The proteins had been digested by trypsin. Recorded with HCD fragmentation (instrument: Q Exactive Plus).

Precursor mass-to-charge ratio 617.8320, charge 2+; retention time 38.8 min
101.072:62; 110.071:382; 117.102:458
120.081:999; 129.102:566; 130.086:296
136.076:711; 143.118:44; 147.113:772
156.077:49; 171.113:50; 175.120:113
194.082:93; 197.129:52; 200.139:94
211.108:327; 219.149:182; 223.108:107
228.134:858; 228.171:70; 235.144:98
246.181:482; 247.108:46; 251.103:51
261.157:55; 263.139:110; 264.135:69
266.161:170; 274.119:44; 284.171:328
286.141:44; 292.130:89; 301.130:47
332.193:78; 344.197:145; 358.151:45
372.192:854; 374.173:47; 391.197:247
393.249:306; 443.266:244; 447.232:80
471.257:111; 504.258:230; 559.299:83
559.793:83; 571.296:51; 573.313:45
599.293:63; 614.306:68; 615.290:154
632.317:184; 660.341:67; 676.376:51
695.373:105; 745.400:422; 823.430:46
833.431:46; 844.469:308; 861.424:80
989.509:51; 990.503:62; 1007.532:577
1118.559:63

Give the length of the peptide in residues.
It contains 10 residues.

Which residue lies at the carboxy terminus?
That is lysine (K).

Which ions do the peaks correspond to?
147.113,y(1)
284.171,y(2)
447.232,y(3)
504.258,y(4)
632.317,y(5)
745.400,y(6)
844.469,y(7)
1007.532,y(8)
228.134,b(2)
391.197,b(3)
129.102,y(1)-H2O
130.086,y(1)-NH3
266.161,y(2)-H2O
615.290,y(5)-NH3
990.503,y(8)-NH3
1118.559,y(9)-NH3
211.108,b(2)-NH3
374.173,b(3)-NH3
200.139,a(2)
235.144,int. YV-CO
263.139,int. YV
264.135,int. QY-CO
292.130,int. QY
301.130,int. YH
358.151,int. GYH
101.072,Imm-Q
110.071,Imm-H
136.076,Imm-Y

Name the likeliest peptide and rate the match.
VQYVIQGYHK (confidence 0.99)

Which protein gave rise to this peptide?
BRISC and BRCA1-A complex member 2 (BABAM2, Q9NXR7), residues 261 to 270.

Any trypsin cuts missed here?
None present.